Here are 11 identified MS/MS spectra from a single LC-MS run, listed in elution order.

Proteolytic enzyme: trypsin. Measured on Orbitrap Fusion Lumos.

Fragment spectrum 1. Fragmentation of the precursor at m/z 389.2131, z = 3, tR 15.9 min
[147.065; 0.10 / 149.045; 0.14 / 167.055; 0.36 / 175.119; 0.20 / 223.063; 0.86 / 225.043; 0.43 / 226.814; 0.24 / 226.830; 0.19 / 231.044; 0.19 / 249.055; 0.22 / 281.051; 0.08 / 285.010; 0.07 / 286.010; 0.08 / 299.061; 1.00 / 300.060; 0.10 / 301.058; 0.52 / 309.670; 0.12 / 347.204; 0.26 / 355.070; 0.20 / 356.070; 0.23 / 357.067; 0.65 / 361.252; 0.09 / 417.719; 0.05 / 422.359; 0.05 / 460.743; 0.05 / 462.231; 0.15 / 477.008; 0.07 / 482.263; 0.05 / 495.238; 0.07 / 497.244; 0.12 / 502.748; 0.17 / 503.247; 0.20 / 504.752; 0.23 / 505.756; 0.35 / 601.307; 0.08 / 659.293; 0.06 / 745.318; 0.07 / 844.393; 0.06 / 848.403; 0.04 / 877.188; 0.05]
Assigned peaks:
175.12  y1 +R
347.20  y3 +TA
462.23  y4 +D
309.67  y5++ +R
460.74  b5++
601.31  y5-NH3
Proposed sequence: (+304.21)-NERDTAR, probability 90%
Order not fixed by the main ion series: N1-E2

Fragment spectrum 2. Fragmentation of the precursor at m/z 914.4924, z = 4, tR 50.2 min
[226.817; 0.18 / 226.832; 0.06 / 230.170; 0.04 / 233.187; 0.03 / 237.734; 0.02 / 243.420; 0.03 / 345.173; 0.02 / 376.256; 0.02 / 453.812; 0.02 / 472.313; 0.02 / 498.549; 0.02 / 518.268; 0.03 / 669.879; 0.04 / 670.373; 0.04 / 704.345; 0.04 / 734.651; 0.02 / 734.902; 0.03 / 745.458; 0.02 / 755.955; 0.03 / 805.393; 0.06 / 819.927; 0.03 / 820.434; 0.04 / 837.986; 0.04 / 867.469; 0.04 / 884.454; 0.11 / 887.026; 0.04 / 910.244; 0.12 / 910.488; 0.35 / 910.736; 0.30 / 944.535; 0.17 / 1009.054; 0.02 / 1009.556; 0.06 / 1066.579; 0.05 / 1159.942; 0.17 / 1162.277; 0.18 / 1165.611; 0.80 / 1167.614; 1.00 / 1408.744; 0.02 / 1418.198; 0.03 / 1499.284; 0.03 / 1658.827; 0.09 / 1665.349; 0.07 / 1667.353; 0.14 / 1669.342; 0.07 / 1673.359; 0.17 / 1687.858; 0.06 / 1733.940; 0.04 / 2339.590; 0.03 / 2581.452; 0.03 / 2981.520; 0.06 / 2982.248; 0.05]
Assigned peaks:
518.27  y5
704.35  y6 +W
805.39  y7 +T
669.88  y9++ +TK(+304.21)
819.93  y12++ +NGE
884.45  y13++ +E
376.26  b1 +(+304.21)-A
755.96  b8++
887.03  b10++ +YV
944.54  b11++ +D
1009.05  b12++ +E
910.24  parent-NH3++++
820.43  y12++ isotope
910.49  parent-NH3++++ isotope
910.74  parent-NH3++++ 2nd isotope
1009.56  b12++ isotope
Proposed sequence: (+304.21)-AQRPAK(+304.21)YSYVDENGETK(+304.21)TWTGQGR, probability 90%
Order not fixed by the main ion series: Q2-S8, Y9-V10, N13-E15, T16-K17, T20-R24

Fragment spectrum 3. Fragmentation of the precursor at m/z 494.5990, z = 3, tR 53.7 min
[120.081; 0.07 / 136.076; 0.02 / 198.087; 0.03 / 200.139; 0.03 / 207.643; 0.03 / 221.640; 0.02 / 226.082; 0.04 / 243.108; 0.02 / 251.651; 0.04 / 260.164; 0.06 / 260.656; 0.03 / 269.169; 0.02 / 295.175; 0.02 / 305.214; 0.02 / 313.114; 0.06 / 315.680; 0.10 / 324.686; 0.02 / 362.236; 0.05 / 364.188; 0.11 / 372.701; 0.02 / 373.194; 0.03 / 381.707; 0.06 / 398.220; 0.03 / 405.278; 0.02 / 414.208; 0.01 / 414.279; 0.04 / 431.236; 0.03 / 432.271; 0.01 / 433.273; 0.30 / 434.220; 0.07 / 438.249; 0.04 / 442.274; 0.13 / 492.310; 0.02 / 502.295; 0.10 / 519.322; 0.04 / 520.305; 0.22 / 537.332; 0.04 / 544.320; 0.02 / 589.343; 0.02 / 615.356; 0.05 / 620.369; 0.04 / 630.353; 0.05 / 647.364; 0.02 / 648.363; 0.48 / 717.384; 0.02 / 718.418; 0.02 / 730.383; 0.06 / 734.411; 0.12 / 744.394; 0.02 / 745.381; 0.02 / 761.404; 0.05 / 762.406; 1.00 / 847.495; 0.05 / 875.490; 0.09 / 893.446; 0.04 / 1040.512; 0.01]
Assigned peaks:
431.24  y4
544.32  y5 +L
615.36  y6 +A
730.38  y7 +D
893.45  y8 +Y
1040.51  y9 +F
442.27  b1 +(+304.21)-H
221.64  b1++
589.34  b2 +F
295.18  b2++
434.22  b4++ +YD
414.21  y4-NH3
414.28  a1
120.08  imm. F
136.08  imm. Y
305.21  intact tag
Proposed sequence: (+304.21)-HFYDALQGAR, probability 90%
Order not fixed by the main ion series: Q7-R10

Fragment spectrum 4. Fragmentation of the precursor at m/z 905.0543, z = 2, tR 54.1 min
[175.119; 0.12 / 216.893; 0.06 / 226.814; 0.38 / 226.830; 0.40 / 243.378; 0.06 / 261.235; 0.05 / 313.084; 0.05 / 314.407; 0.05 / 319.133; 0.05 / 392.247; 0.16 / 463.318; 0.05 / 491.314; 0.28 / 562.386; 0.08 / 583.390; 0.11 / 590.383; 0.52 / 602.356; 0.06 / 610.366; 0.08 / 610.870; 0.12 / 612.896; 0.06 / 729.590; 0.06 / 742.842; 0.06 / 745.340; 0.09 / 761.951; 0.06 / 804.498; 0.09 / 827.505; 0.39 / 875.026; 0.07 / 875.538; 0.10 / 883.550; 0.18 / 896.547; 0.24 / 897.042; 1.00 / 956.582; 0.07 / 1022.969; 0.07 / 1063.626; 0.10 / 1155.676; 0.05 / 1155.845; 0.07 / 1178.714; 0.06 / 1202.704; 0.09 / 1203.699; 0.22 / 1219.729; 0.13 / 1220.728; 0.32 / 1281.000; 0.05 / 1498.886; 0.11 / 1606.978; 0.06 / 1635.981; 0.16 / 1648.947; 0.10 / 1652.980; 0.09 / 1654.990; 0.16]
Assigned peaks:
175.12  y1 +R
583.39  y5
1219.73  y11
610.37  y11++
392.25  b1 +(+304.21)-S
491.31  b2 +V
590.38  b3 +V
956.58  b7
1202.70  y11-NH3
463.32  a2
562.39  a3
896.55  parent-NH3++
610.87  y11++ isotope
Proposed sequence: (+304.21)-SVVPPATNRPVVLR, probability 90%
Order not fixed by the main ion series: P4-T7, N8-R9, P10-L13

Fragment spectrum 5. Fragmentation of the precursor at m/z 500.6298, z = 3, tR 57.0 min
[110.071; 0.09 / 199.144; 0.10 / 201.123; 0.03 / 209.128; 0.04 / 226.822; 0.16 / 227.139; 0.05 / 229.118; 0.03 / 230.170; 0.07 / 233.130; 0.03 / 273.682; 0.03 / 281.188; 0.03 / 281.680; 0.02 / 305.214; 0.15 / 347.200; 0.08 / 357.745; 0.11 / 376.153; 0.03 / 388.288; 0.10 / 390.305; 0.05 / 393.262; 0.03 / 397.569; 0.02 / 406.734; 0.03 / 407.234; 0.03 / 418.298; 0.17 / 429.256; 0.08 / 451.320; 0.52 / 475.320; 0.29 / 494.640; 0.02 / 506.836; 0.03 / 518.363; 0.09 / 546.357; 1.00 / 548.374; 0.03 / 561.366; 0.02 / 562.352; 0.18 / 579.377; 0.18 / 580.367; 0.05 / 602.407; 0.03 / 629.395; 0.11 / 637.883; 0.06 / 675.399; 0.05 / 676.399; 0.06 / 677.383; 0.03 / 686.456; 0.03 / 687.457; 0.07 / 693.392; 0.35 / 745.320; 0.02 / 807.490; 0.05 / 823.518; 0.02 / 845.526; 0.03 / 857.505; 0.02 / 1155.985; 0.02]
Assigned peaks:
451.32  y1 +K(+304.21)
579.38  y2 +Q
807.49  y4 +LD
418.30  b1 +(+304.21)-L
475.32  b2 +G
546.36  b3 +A
693.39  b4 +M(+15.99)
561.37  y2-H2O
562.35  y2-NH3
281.68  y2-NH3++
676.40  y3-H2O
677.38  y3-NH3
629.40  b4-CH4SO
857.51  b6-CH4SO
390.31  a1
518.36  a3
201.12  int(LD-CO)
229.12  int(LD)
376.15  int(M(+15.99)LD)
305.21  intact tag
Proposed sequence: (+304.21)-LGAM(+15.99)LDQK(+304.21), probability 99%
Order not fixed by the main ion series: L5-D6

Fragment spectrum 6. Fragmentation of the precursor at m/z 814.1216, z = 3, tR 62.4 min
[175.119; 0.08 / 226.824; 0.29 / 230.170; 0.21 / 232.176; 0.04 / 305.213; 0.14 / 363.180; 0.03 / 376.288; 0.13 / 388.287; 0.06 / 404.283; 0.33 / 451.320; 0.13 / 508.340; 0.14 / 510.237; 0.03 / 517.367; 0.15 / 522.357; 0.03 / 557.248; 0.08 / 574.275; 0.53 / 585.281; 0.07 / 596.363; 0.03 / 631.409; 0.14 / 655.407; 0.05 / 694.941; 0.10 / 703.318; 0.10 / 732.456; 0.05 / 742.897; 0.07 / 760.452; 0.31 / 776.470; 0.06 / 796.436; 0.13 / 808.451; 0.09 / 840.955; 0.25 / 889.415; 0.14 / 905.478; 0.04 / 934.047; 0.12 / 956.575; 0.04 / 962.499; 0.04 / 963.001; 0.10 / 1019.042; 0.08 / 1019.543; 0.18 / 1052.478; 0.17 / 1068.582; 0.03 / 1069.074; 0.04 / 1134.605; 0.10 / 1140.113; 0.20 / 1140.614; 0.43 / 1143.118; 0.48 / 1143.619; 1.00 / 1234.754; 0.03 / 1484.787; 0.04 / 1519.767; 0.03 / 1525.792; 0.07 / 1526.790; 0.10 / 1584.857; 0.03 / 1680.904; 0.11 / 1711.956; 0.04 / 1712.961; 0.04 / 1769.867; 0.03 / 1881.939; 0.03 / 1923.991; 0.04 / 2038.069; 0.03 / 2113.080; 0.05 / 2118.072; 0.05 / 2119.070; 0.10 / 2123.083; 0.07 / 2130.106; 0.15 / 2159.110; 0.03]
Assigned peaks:
175.12  y1 +R
363.18  y3 +GM
574.28  y5 +PN
703.32  y6 +E
889.42  y8 +SV
1052.48  y9 +Y
1484.79  y10 +K(+304.21)
742.90  y10++
1680.90  y12 +PV
840.96  y12++
905.48  y13++ +E
1923.99  y14 +N
962.50  y14++
1019.04  y15++ +I
404.28  b1 +(+304.21)-V
517.37  b2 +I
631.41  b3 +N
760.45  b4 +E
956.58  b6 +PV
694.94  b7++ +K(+304.21)
776.47  b8++ +Y
934.05  b11++ +SVE
557.25  y5-NH3
376.29  a1
732.46  a4
808.45  parent-NH3+++
305.21  intact tag
1019.54  y15++ isotope
Proposed sequence: (+304.21)-VINEPVK(+304.21)YSVEPNGMR, probability 99%
Order not fixed by the main ion series: P5-V6, S9-V10, P12-N13, G14-M15

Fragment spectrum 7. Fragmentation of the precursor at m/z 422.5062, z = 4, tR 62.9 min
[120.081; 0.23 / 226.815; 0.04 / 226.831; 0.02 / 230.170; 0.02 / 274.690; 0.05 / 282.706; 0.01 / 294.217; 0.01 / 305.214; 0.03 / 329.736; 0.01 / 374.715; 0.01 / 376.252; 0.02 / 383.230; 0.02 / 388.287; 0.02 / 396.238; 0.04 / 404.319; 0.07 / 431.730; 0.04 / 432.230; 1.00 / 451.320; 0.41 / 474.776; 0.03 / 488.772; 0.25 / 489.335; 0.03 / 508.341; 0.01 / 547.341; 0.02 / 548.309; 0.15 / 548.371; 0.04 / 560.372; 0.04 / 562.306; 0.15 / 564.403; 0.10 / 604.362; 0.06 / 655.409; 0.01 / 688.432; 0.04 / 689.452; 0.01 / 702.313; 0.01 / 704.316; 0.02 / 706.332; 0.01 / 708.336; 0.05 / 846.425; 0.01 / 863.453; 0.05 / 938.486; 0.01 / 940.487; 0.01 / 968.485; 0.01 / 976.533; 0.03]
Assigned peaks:
451.32  y1 +K(+304.21)
564.40  y2 +L
282.71  y2++
374.72  b4++
863.45  b5 +D
432.23  b5++
976.53  b6 +L
488.77  b6++
562.31  b7++ +F
846.43  b5-NH3
120.08  imm. F
305.21  intact tag
Proposed sequence: (+304.21)-REGTDLFLK(+304.21), probability 99%
Order not fixed by the main ion series: R1-T4

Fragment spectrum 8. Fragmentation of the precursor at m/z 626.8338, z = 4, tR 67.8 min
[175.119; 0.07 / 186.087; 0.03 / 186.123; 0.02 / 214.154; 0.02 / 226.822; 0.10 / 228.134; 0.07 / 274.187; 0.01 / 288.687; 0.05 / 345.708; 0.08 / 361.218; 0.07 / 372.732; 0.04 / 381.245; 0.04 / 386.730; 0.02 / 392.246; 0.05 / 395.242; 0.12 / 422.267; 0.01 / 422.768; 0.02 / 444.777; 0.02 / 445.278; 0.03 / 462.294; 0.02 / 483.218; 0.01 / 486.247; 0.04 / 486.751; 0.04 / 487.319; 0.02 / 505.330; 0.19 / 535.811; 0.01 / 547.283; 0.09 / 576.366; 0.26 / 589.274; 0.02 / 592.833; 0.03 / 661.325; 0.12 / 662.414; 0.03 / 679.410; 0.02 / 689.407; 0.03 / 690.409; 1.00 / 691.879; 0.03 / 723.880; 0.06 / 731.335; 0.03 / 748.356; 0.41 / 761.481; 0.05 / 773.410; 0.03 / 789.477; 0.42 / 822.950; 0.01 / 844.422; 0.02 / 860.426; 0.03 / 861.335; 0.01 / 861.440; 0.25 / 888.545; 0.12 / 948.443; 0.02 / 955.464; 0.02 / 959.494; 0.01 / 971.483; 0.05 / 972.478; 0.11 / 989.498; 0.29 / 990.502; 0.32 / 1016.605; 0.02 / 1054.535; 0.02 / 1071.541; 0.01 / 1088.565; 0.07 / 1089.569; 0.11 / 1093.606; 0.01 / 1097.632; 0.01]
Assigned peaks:
175.12  y1 +R
589.27  y5
860.43  y8 +IAS
959.49  y9 +V
462.29  b3++ +(+304.21)-K(+304.21)GE
535.81  b4++ +M(+15.99)
592.83  b5++ +N
723.88  b7++ +FD
773.41  b8++ +V
822.95  b9++ +V
Proposed sequence: (+304.21)-K(+304.21)GEM(+15.99)NFDVVIASPDAMR, probability 90%
Order not fixed by the main ion series: K1-E3, F6-D7, I10-S12, P13-M16
Likely also present: (+304.21)-SLANVVQLSNGESVR (3+), giving y2 274.19, y3 361.22, b2 505.33, y5 547.28, b3 576.37, y6 661.33, b4 690.41, y7 748.36, b5 789.48, y8 861.44, b6 888.55, y9 989.50, b7 1016.61, y10 1088.57

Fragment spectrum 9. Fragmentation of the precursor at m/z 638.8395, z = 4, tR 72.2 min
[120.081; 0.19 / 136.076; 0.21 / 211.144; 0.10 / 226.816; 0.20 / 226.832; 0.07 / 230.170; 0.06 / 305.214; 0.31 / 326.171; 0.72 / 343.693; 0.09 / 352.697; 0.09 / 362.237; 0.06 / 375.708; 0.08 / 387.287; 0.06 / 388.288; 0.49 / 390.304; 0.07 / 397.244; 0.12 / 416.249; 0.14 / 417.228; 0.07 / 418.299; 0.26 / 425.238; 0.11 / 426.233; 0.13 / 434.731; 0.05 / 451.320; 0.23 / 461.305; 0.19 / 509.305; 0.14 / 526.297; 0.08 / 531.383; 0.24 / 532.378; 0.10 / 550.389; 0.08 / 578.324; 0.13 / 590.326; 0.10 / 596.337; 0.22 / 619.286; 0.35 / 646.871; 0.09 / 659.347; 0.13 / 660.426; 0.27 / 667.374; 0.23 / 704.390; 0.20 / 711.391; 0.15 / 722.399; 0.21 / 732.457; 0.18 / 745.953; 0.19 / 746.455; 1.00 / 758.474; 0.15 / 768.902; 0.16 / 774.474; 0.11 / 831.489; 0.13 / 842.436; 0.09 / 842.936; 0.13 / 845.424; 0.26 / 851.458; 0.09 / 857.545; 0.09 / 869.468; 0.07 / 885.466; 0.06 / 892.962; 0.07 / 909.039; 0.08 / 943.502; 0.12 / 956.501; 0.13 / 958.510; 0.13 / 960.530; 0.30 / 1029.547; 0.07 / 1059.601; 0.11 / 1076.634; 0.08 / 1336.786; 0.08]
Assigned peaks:
619.29  y5
526.30  y6++ +K(+304.21)
590.33  y7++ +Q
646.87  y8++ +L
711.39  y9++ +E
768.90  y10++ +D
842.44  y11++ +F
892.96  y12++ +T
362.24  b1 +(+304.21)-G
509.31  b2 +F
596.34  b3 +S
667.37  b4 +A
869.47  b6 +TT
578.32  b3-H2O
851.46  b6-H2O
120.08  imm. F
305.21  intact tag
842.94  y11++ isotope
Proposed sequence: (+304.21)-GFSATTFDELQK(+304.21)PMSER, probability 99%
Order not fixed by the main ion series: P13-R17
Likely also present: (+304.21)-GTATSYAIWNLQER (3+), giving y5 659.35, b5 722.40, y6 845.42, b6 885.47, b7 956.50, y7 958.51, y8 1029.55

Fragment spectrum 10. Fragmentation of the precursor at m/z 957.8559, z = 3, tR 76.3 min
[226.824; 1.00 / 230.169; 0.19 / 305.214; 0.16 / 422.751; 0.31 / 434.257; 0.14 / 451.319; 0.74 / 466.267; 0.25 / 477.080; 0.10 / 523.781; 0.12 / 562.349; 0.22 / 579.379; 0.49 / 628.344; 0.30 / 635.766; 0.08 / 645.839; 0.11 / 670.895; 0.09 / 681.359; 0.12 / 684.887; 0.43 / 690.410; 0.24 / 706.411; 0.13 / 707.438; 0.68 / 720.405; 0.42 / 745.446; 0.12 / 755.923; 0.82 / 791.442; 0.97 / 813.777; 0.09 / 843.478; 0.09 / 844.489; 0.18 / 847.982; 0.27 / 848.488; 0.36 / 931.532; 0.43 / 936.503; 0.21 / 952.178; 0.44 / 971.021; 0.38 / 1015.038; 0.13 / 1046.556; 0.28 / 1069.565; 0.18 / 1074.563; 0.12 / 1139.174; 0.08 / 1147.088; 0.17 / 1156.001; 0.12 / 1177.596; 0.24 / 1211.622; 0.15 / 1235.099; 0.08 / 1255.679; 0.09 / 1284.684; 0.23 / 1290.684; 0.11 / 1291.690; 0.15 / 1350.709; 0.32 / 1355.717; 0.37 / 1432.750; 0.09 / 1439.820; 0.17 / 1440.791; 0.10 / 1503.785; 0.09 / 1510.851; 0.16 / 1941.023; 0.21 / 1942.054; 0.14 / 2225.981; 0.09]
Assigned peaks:
451.32  y1 +K(+304.21)
579.38  y2 +Q
707.44  y3 +Q
844.49  y4 +H
422.75  y4++
931.53  y5 +S
466.27  y5++
1046.56  y6 +D
523.78  y6++
1177.60  y7 +M
1290.68  y8 +L
645.84  y8++
681.36  y9++ +A
1432.75  y10 +A
1503.79  y11 +A
434.26  b1 +(+304.21)-E
1255.68  b5
628.34  b5++
684.89  b6++ +L
1439.82  b7 +A
720.41  b7++
1510.85  b8 +A
755.92  b8++
791.44  b9++ +A
847.98  b10++ +L
1941.02  b12 +MD
971.02  b12++
1147.09  b15++ +SHQ
562.35  y2-NH3
690.41  y3-NH3
1074.56  b14-NH3++
952.18  parent-NH3+++
305.21  intact tag
848.49  b10++ isotope
1291.69  y8 isotope
Proposed sequence: (+304.21)-EMK(+304.21)EELAAALMDSHQQK(+304.21), probability 99%
Order not fixed by the main ion series: M2-E5

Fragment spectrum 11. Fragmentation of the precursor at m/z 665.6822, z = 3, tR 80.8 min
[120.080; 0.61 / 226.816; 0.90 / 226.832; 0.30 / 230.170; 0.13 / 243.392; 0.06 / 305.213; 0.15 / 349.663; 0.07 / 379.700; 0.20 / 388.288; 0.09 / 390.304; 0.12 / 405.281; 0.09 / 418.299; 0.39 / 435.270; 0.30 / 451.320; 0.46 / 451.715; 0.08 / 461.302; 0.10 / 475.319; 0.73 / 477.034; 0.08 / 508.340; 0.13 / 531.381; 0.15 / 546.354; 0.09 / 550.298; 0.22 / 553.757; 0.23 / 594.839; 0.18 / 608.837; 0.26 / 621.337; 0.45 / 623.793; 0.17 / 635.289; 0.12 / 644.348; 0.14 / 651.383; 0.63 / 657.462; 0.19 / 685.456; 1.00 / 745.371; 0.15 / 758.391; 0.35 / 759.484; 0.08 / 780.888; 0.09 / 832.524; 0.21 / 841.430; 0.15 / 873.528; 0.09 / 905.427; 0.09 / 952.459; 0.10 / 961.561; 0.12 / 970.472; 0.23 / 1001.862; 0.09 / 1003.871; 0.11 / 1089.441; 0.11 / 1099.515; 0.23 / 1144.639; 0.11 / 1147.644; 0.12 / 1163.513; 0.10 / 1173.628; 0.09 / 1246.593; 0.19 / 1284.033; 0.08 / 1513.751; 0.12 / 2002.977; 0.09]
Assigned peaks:
435.27  y3 +LFR
550.30  y4 +D
621.34  y5 +A
758.39  y6 +H
379.70  y6++
905.43  y7 +M(+15.99)
1163.51  y9 +EE
418.30  b1 +(+304.21)-I
475.32  b2 +G
685.46  b4 +PL
832.52  b5 +F
961.56  b6 +E
780.89  b11++
841.43  y7-CH4SO
970.47  y8-CH4SO
1099.52  y9-CH4SO
1513.75  y13-CH4SO
390.30  a1
657.46  a4
644.35  parent-CH4SO+++
120.08  imm. F
305.21  intact tag
Proposed sequence: (+304.21)-IGPLFEEM(+15.99)HADLFR, probability 99%
Order not fixed by the main ion series: P3-L4, L12-R14